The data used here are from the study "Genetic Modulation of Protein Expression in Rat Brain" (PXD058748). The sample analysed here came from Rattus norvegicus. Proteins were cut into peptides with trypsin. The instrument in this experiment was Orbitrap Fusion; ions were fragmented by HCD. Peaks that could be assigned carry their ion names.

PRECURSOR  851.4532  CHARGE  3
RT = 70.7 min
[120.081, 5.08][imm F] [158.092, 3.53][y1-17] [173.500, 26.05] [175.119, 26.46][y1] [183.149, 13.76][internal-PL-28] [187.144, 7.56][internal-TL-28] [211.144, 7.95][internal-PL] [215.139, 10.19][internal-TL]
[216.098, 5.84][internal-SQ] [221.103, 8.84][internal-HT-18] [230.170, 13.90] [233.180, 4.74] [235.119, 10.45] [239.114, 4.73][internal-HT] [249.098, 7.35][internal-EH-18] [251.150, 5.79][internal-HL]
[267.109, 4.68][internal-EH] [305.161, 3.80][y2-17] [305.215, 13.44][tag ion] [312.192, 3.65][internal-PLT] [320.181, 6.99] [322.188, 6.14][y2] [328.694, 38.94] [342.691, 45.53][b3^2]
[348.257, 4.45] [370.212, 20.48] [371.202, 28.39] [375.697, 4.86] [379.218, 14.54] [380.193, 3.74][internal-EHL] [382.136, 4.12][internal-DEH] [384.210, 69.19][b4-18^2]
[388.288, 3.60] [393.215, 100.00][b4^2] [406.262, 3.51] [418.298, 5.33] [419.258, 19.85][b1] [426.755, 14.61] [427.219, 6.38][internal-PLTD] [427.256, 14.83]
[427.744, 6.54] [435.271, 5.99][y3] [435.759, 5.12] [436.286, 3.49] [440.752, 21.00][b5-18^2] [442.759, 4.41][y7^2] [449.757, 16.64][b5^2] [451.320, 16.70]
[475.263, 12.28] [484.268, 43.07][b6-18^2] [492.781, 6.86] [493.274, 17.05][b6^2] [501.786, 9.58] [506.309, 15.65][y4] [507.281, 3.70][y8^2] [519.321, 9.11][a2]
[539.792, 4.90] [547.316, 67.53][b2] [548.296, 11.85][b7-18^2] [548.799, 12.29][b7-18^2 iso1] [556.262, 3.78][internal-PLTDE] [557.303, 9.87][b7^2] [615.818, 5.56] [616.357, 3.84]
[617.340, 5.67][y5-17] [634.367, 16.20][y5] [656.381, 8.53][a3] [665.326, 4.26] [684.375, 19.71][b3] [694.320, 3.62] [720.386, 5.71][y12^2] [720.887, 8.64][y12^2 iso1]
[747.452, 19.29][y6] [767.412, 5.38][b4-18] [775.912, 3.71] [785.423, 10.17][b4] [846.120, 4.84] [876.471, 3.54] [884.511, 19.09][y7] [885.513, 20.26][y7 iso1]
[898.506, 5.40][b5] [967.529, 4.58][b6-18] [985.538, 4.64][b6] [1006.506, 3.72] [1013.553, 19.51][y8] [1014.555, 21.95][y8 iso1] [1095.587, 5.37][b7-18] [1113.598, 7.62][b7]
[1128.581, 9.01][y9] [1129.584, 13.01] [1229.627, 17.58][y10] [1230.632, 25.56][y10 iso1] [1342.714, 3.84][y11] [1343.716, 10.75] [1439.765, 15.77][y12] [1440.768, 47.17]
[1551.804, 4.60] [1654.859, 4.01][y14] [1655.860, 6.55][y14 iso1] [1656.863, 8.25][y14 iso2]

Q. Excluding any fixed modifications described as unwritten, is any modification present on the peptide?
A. Modified: yes (a TMTpro tag on the N-terminus).

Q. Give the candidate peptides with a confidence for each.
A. [TMTpro]-NQHTLSQPLTDEHLQALFR, probability 99%

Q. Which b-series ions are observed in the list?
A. b1, b2, b3, b4, b5, b6 and b7.

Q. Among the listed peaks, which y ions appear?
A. y1, y2, y3, y4, y5, y6, y7, y8, y9, y10, y11, y12 and y14.

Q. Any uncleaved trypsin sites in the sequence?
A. There are none.

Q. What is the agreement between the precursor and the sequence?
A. Computed m/z 851.4562, giving -3.5 ppm error.